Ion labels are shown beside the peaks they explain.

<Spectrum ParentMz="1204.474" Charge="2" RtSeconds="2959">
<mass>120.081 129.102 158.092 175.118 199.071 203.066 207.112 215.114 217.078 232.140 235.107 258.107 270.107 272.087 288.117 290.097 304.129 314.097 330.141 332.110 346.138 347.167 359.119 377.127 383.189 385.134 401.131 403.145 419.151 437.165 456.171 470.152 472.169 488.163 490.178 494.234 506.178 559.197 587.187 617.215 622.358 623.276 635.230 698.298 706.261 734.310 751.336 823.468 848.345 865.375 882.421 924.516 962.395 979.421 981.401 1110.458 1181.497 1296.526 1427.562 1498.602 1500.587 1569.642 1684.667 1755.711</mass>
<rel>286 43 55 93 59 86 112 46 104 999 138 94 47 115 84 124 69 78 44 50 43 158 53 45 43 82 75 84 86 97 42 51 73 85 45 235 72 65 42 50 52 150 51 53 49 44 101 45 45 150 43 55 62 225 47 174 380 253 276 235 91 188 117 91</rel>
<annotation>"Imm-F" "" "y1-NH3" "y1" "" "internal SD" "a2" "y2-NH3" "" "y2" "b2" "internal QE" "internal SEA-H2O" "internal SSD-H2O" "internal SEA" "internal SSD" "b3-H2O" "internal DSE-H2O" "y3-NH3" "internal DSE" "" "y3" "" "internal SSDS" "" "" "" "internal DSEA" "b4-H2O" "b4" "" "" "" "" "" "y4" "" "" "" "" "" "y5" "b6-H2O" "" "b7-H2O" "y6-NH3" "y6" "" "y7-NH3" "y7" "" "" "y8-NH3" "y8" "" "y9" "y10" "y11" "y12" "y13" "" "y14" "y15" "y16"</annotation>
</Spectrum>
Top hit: FSSDSEADAAMDAMNNQEFDGR, 99%
PTMs: none
Theoretical neutral mass: 2406.9329 Da
Matched intensity: 80%
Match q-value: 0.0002
Precursor neutral mass: 2406.933 Da
Order not fixed by the main ion series: F1-S2, S3-D4, S5-E6

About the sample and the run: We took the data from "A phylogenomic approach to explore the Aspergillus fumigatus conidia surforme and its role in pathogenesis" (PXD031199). Sample details: material: conidial surface peptides (trypsin shaving); medium: potato dextrose agar. Cleaved with trypsin. Spectra were acquired on Q Exactive HF.